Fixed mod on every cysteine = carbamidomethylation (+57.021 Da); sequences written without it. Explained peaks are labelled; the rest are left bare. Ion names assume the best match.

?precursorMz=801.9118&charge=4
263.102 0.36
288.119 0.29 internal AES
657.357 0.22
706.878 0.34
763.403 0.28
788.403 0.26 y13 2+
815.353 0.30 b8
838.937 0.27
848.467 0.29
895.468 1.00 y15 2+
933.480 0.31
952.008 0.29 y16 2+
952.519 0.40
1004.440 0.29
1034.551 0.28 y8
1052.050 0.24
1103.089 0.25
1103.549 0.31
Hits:
1. IAESEPGMWTSILLTNQEAVLDRIENFK, 60%
2. something else, 40%

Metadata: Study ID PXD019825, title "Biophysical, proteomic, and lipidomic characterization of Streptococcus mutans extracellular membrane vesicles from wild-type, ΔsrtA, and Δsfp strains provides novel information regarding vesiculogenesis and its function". The sample was prepared from Streptococcus mutans serotype C. Conditions of this sample: material: cytoplasmic membrane; medium: Terleckyj defined medium; genotype: srtA deletion. The peptides result from digestion with trypsin. Instrument | Q Exactive HF.